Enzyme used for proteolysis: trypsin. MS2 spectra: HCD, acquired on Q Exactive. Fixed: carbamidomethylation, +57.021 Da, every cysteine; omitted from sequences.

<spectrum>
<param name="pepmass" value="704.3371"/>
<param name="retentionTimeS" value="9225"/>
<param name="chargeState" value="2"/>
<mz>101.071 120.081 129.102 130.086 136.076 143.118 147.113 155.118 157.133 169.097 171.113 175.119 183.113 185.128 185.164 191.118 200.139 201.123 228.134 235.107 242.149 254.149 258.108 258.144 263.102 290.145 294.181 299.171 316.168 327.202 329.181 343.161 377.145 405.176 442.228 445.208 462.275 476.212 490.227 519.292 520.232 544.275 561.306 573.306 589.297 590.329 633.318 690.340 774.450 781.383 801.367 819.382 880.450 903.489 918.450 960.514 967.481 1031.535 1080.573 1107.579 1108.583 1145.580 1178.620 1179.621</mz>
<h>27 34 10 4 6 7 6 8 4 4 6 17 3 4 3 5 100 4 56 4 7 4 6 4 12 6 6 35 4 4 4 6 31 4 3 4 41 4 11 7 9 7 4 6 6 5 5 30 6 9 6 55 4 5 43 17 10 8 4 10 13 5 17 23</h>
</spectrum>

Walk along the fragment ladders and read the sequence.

For precursor m/z 704.3371 and charge 2+: neutral mass 1406.660 Da.

Here is the y series, read from the C-terminus and starting from water plus a proton (19.018):
y1 175.119: +156.101 = R
y2 290.145: +115.026 = D
y4 520.232: +230.087 = a gap that fits E + T (order open)
y5 633.318: +113.086 = L/I
y6 690.340: +57.022 = G
y7 819.382: +129.042 = E
y8 918.450: +99.068 = V
y9 1031.535: +113.085 = L/I
y10 1145.580: +114.045 = N
Going from the last y ion to the whole peptide (MH+): 262.09 = a gap that fits D + F, or M + M (order open)

Starting from a proton (1.007), the b series reads from the N-terminus:
b2 263.102: +262.095 = a gap that fits D + F, or M + M (order open)
b3 377.145: +114.043 = N
b4 490.227: +113.082 = L/I
b5 589.297: +99.070 = V

These singly charged ions give only part of the sequence: {262.095}NLVEGL{230.087}DR. L stands for leucine or isoleucine, which have the same mass.

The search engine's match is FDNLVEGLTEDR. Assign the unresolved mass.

262.095 = FD (calculated 262.095)
230.087 = TE (calculated 230.090)
Whole peptide: calculated 1406.668 Da, measured 1406.660.

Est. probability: 90%
Annotation:
ion	m/z
imm(F)	120.081
y1	175.119
a2	235.107
b2	263.102
y2	290.145
internal-NLV	327.202
internal-DNL	343.161
b3	377.145
internal-DNLV	442.228
b4	490.227
y4	520.232
a5	561.306
b5	589.297
y5	633.318
y6	690.340
y7-18	801.367
y7	819.382
y8	918.450
y9	1031.535
y10	1145.580